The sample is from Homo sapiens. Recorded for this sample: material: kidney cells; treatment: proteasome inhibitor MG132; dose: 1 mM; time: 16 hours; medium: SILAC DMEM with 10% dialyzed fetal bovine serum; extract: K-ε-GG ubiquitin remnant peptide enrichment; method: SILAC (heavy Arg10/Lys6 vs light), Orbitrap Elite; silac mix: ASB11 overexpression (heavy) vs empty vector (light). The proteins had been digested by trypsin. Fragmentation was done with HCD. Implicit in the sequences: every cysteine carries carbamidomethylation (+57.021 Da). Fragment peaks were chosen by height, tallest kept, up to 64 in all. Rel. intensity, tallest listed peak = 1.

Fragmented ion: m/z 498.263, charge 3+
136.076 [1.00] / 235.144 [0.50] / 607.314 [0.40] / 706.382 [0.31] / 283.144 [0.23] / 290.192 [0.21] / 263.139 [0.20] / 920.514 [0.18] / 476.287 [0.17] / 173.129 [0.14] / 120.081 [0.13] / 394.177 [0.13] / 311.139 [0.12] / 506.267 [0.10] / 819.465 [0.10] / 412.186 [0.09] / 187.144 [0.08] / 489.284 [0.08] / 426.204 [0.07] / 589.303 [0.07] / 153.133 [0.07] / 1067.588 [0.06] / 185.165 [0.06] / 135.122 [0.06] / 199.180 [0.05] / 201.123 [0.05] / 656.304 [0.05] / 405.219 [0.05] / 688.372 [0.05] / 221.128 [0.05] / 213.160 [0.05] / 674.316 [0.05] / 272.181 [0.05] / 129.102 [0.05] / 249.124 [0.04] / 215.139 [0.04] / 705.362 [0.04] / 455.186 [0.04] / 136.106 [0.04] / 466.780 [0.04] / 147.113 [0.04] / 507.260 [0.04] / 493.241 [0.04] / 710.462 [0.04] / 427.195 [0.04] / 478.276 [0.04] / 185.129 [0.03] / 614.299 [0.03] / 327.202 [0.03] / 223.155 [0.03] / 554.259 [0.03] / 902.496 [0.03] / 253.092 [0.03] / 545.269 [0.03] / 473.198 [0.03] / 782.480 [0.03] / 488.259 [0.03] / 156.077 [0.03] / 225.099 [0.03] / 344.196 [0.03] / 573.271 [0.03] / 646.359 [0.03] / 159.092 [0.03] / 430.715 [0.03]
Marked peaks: {"y1 +K[Label:13C(6)]": 153.133, "y2 +H": 290.192, "y3 +D": 405.219, "y4 +T": 506.267, "y5 +T": 607.314, "y6 +V": 706.382, "y7 +I": 819.465, "y8 +T": 920.514, "y9 +F": 1067.588, "b2 +YV": 263.139, "b3 +Y": 426.204, "b4 +F": 573.271, "b5 +T": 674.316, "y1-H2O": 135.122, "y1-NH3": 136.106, "y2-H2O": 272.181, "y4-H2O": 488.259, "y5-H2O": 589.303, "y6-H2O": 688.372, "y8-H2O": 902.496, "b5-H2O": 656.304, "a2": 235.144, "a4": 545.269, "int VT-CO": 173.129, "int IV-CO": 185.165, "int TI-CO": 187.144, "int VT": 201.123, "int IV": 213.160, "int TI": 215.139, "int FT-CO": 221.128, "int DH-CO": 225.099, "int FT": 249.124, "int DH": 253.092, "int YF-CO": 283.144, "int YF": 311.139, "int YFT-H2O": 394.177, "int YFT": 412.186, "int TTDH": 455.186, "imm F": 120.081, "imm Y": 136.076}
Best match: YVYFTIVTTDHK[Label:13C(6)] (0.99)
Modifications: a heavy SILAC label on K12; Molecular formula: C65[13C]6H103N15O20; Explained intensity: 83%; Bonds covered: 10 of 11; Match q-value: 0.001; Protein match: Pleckstrin homology-like domain family A member 2 (PHLDA2, Q53GA4); Residues: 67-78; Organism: Homo sapiens